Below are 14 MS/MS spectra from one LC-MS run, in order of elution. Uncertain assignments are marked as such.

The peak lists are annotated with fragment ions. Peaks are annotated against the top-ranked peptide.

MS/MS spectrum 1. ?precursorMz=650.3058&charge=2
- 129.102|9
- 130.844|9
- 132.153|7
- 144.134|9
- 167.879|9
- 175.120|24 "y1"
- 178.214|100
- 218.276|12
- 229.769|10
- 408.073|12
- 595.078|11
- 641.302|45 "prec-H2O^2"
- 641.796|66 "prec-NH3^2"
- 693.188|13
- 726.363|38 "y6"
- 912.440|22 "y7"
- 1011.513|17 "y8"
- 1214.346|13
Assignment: QC(cam)VWGHNKDR - good, 90%
Calculated monoisotopic mass: 1298.5938 Da; Bonds covered: 4 of 9; Residues the ladder does not order: Q1-C2, G5-D9

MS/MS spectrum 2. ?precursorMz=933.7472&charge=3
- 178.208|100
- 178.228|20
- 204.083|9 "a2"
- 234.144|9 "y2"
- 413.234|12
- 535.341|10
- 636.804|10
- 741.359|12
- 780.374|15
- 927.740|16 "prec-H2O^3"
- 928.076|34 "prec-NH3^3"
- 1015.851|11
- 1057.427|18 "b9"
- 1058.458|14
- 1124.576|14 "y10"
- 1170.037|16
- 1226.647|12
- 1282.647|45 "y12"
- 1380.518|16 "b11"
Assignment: C(cam)ADDVRPQDC(cam)YHGTGEQYRGTVSK - tentative, 60%

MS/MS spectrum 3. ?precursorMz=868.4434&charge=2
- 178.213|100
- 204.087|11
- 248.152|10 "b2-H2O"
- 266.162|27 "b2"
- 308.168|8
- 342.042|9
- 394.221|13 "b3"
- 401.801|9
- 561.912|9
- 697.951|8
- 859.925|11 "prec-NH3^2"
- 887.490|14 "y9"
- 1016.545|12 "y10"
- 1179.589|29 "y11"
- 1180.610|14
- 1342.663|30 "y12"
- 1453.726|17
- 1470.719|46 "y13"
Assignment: HKQYYEGSEIVVAGR - good, 90%
Calculated monoisotopic mass: 1734.8689 Da; Bonds covered: 5 of 14; Residues the ladder does not order: H1-K2, G7-R15

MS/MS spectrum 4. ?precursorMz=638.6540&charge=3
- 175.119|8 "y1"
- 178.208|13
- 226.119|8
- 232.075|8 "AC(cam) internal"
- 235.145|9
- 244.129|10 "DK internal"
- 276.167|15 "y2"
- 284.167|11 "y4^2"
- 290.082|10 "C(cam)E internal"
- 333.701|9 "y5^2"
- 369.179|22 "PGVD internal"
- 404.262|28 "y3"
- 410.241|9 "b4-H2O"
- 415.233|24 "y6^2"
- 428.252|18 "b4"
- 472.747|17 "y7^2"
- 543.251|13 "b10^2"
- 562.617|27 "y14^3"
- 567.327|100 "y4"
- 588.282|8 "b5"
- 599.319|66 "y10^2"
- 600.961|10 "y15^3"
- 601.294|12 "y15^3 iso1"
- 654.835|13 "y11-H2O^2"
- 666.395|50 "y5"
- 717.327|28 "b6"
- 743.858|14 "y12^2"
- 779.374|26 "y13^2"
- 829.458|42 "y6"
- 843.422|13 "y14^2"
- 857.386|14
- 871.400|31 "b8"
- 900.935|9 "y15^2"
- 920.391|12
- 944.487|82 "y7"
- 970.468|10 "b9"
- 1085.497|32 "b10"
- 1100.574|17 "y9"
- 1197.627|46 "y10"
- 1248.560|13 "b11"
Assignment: LDKAC(cam)EPGVDYVYKTR - firm, 99%
Calculated monoisotopic mass: 1912.9353 Da; Bonds covered: 15 of 15; Residues the ladder does not order: none

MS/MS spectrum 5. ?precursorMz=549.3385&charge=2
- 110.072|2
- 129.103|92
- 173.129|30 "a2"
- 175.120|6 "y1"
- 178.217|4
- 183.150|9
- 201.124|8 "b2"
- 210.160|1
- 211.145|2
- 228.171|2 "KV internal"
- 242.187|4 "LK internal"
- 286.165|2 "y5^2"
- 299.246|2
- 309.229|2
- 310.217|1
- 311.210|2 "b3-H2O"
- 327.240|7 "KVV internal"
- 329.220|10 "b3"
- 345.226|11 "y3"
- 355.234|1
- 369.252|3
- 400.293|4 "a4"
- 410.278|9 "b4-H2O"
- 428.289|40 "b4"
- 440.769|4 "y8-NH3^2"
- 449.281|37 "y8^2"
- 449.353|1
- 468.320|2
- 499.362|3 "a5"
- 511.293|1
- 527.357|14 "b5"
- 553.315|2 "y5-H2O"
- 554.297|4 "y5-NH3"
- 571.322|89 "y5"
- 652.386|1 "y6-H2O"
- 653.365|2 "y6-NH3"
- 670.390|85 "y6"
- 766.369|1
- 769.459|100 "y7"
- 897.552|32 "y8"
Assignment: SLKVVPEGIR - firm, 99%
Calculated monoisotopic mass: 1096.6604 Da; Bonds covered: 6 of 9; Residues the ladder does not order: S1-L2, P6-E7, G8-I9

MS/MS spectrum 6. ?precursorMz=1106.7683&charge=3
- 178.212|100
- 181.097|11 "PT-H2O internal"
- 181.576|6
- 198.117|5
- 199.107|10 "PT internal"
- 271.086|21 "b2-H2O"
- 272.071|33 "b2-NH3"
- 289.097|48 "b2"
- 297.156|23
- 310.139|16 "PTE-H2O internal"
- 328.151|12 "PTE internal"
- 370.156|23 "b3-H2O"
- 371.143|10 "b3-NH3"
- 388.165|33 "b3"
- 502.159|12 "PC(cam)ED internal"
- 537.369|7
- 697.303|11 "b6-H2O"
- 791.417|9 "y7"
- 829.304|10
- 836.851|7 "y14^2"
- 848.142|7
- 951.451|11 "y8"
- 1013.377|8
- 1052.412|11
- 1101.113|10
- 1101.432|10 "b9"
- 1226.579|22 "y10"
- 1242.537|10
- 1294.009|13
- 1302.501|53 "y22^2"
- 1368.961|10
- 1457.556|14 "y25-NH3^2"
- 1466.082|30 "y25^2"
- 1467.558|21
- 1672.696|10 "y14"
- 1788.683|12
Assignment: QC(cam)VPTEPC(cam)EDAEDDC(cam)GNDFQC(cam)GTGRC(cam)IK - good, 90%
Calculated monoisotopic mass: 3317.2788 Da; Bonds covered: 8 of 27; Species: Macaca mulatta; Residues the ladder does not order: Q1-C2, P4-E6, P7-E9, D10-D14, C15-D18, F19-Q20, G22-K28

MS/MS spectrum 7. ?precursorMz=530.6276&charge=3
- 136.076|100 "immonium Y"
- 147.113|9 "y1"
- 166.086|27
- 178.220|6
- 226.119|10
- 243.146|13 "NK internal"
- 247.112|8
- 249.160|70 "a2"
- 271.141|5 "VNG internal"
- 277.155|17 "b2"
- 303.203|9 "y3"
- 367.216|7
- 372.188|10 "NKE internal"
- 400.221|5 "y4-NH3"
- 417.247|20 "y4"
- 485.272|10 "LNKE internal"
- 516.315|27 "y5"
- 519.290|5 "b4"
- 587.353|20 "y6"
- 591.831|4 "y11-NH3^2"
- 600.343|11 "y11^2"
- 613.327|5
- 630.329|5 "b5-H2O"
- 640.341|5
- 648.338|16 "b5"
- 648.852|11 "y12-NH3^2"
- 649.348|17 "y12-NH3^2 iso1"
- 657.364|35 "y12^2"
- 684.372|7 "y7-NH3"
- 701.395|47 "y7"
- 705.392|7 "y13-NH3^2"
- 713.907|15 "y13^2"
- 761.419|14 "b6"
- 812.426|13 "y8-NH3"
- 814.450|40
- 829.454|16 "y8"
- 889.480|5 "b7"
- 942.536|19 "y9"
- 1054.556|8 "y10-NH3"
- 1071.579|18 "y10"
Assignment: YLNKEIQNAVNGVK - firm, 99%
Calculated monoisotopic mass: 1588.8573 Da; Bonds covered: 12 of 13; Species: Macaca mulatta; Residues the ladder does not order: G12-V13

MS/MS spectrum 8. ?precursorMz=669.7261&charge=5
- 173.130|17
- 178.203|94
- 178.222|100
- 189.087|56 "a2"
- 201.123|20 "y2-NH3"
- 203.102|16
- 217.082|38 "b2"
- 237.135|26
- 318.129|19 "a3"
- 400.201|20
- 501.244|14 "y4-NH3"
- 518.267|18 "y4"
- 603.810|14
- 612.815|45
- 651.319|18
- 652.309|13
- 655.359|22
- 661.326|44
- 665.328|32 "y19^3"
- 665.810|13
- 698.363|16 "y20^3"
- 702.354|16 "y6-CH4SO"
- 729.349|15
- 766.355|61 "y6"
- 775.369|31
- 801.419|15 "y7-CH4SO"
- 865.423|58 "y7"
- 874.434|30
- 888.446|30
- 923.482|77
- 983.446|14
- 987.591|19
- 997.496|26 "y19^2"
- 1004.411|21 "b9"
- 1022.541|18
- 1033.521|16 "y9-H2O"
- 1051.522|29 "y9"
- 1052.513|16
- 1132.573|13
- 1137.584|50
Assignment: SEETKENEGFTVTAEGKGQGTLSVVTM(ox)YHAK - good, 90%
Calculated monoisotopic mass: 3343.5878 Da; Bonds covered: 8 of 30; Residues the ladder does not order: S1-E2, E3-G9, F10-T11, T13-L22, S23-V24, T26-M27, Y28-K31

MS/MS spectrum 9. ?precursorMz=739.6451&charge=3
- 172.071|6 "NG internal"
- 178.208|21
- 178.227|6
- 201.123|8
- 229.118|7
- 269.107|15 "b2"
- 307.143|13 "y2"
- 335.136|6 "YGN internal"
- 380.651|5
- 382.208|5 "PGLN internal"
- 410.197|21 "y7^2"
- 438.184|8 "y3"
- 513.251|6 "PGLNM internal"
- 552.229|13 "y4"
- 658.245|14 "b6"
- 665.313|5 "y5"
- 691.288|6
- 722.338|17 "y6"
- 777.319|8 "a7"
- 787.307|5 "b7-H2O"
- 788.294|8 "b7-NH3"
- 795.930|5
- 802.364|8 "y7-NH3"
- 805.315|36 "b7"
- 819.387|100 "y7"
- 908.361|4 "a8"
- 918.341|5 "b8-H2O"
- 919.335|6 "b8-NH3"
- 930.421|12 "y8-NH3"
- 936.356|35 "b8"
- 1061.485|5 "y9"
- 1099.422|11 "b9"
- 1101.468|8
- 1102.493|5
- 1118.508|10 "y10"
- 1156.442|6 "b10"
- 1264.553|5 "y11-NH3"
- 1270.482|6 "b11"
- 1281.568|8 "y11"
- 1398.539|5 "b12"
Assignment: MHSMNGFMYGNQPGLNMC(cam)K - firm, 98%
Calculated monoisotopic mass: 2215.9094 Da; Bonds covered: 13 of 18; Residues the ladder does not order: M1-H2, S3-G6, C18-K19

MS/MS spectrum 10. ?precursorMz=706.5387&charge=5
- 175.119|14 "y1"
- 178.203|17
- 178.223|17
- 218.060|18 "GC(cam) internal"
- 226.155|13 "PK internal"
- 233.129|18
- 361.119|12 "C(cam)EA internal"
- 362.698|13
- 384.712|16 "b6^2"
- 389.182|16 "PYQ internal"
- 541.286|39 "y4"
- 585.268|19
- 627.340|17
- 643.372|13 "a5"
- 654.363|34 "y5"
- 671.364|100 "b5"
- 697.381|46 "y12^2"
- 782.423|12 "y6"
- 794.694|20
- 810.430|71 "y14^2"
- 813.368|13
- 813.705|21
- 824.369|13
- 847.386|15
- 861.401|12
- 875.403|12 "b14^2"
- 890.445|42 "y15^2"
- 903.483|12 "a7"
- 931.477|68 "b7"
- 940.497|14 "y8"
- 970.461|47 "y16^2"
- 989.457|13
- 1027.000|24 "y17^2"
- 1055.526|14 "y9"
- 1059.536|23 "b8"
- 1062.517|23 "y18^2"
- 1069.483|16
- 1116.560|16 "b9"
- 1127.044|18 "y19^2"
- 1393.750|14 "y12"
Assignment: NLRWTPYQGC(cam)EALC(cam)C(cam)PEPKLDSAQITQHR - firm, 99%
Calculated monoisotopic mass: 3527.6497 Da; Bonds covered: 18 of 28; Residues the ladder does not order: N1-T5, P16-E17, P18-L20, S22-A23, T26-H28

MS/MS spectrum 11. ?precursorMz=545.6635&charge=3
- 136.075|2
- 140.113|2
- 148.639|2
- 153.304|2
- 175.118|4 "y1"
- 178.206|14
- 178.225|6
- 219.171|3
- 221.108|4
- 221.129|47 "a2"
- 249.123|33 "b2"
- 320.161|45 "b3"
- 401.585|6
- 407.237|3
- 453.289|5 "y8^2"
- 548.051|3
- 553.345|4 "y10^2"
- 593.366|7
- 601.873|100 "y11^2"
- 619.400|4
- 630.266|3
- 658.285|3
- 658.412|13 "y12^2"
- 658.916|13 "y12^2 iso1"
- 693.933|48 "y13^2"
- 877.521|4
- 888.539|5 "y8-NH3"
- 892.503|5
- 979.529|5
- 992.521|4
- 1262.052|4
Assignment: TFALPVTPPRLVAPR - good, 90%
Calculated monoisotopic mass: 1633.9668 Da; Bonds covered: 6 of 14; Residues the ladder does not order: T1-F2, V6-T7, P8-P14

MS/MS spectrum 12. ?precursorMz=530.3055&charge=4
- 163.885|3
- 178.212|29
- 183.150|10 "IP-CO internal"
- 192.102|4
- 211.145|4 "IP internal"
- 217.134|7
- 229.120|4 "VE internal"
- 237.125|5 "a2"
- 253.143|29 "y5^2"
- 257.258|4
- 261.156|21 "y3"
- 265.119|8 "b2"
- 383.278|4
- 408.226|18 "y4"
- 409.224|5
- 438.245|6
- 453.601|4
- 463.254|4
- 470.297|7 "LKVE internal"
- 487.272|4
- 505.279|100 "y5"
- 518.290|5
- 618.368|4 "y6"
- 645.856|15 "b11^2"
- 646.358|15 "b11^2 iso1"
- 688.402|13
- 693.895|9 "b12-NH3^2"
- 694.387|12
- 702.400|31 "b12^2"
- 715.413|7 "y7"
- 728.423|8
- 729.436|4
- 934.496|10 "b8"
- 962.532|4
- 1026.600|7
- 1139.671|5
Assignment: YTLNKNSLKVEIPLPFGGK - good, 90%
Calculated monoisotopic mass: 2117.1885 Da; Bonds covered: 8 of 18; Residues the ladder does not order: Y1-T2, L3-L8, K9-E11, G17-K19

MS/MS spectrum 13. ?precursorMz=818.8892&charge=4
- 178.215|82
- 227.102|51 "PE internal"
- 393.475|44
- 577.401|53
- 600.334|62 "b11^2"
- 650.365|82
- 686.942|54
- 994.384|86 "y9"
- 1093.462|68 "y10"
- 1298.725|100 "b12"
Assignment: GTELQHLLHAVVPEPWQEDVSDAEEC(cam)AGR - tentative, 60%

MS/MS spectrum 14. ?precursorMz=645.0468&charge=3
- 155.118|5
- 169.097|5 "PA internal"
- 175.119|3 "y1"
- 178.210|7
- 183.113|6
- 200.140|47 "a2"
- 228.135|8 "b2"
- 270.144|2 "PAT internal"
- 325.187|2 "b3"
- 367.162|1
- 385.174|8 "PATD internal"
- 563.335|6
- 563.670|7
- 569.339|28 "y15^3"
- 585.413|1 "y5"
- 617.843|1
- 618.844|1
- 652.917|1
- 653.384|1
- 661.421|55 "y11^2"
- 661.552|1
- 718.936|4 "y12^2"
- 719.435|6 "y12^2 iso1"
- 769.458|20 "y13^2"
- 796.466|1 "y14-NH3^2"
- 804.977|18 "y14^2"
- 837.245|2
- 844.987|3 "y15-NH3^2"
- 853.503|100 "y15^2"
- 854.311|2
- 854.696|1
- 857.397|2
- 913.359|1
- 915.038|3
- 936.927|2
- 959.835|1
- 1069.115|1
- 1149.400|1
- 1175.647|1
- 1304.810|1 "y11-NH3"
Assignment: NLPATDPLQRELLALIR - good, 90%
Calculated monoisotopic mass: 1932.1156 Da; Bonds covered: 7 of 16; Species: Macaca mulatta; Residues the ladder does not order: N1-L2, P7-L12, L13-I16

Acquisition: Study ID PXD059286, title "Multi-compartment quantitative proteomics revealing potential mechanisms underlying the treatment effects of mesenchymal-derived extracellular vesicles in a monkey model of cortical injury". The material is from Macaca mulatta. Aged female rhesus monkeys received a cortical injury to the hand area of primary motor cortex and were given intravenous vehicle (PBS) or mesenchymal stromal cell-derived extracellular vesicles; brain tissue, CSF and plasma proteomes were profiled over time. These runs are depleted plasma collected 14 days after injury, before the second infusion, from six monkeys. High Select depletion of abundant plasma proteins, detergent-cocktail extraction, precipitation and on-pellet trypsin digestion (SEPOD); nano-LC on 65 cm CSH C18 column, 180 min gradient, Orbitrap Fusion Lumos DDA, 240k MS1, HCD MS2 in Orbitrap. Sample details: material: depleted plasma; health: cortical injury of primary motor cortex; time: 14 days after injury (before second infusion). Protease used: trypsin. Instrument: Orbitrap Fusion Lumos, HCD.